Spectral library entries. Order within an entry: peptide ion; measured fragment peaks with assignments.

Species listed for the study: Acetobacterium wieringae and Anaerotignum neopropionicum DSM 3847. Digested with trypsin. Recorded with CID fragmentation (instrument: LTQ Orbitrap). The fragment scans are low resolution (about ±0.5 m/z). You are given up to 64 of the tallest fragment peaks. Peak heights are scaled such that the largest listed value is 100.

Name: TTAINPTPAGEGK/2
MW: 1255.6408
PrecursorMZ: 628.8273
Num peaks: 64
256.18 9 b(3)-H2O
273.99 8 b(3)
323.35 30
358.69 4
374.56 4
381.44 5
387.19 7 b(4)
483.25 11 b(5)-H2O
484.31 7
501.16 15 b(5)
502.71 9
527.81 5 y(11)++
528.73 4
534.41 8
555.53 31
558.30 13 y(6)
561.30 13
561.91 5
569.55 5
572.54 8
575.90 22
576.54 10
579.07 4
584.72 4
588.07 6
590.36 13
595.56 4
596.71 5
598.02 12
600.56 13
606.81 19
607.75 5
610.43 10
611.26 8
616.31 28
618.45 4
619.73 27 parent-H2O++
620.40 9
645.33 6
658.95 4
667.90 25
668.60 37
671.91 5
703.74 39
704.65 8
738.43 6 y(8)-H2O
756.45 100 y(8)
757.47 6 y(8) isotope
777.32 49
778.08 20
809.53 6
833.14 11
841.42 7
870.41 72 y(9)
871.44 8 y(9) isotope
881.81 6
885.47 6
890.10 18
891.57 5
983.60 13 y(10)
1014.31 5
1053.35 5 b(11)
1054.61 5 y(11)
1236.70 5
Assignment confidence: confident, 99%